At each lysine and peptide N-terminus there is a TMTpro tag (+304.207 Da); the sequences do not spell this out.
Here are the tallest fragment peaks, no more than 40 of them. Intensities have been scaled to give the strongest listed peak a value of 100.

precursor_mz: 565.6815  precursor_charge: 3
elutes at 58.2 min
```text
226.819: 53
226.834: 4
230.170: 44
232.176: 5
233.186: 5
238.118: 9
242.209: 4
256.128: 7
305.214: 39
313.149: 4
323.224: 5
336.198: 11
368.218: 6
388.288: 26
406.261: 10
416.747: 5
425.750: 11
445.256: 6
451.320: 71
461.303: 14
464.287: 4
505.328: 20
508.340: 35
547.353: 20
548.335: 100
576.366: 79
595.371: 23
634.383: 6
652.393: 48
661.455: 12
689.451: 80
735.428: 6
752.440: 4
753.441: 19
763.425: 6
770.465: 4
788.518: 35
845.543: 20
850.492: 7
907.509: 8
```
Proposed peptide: TVAIVGPTGSGK, probability 99%
Mods: only the fixed ones
Calculated mass: 1694.0224 Da
Precursor error: +0.2 ppm
Backbone bonds with an ion: 11 of 11
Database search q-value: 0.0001
From protein: ABC transporter ATP-binding protein (Bd1529, Q6MMU4)
Species: Bdellovibrio bacteriovorus
Residues the ladder does not order: none
Fragment annotation: 238.118 = int GPT-H2O | 256.128 = int GPT | 305.214 = whole tag | 313.149 = int GPTG | 368.218 = y5-H2O²⁺ | 406.261 = b1 | 416.747 = y6-H2O²⁺ | 425.750 = y6²⁺ | 445.256 = y7-H2O²⁺ | 451.320 = y1 | 505.328 = b2 | 508.340 = y2 | 576.366 = b3 | 595.371 = y3 | 634.383 = y4-H2O | 652.393 = y4 | 661.455 = a4 | 689.451 = b4 | 735.428 = y5-H2O | 753.441 = y5 | 788.518 = b5 | 845.543 = b6 | 850.492 = y6 | 907.509 = y7

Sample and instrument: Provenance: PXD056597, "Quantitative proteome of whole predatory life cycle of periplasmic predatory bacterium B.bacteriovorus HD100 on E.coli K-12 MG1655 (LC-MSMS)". Material from Bdellovibrio bacteriovorus HD100 was analysed. Experimental condition: strain: HD100 and K-12 MG1655; material: cell pellet; genotype: wild type; medium: Ca/HEPES buffer. Proteolytic enzyme: trypsin. Acquisition was done on Orbitrap Fusion Lumos.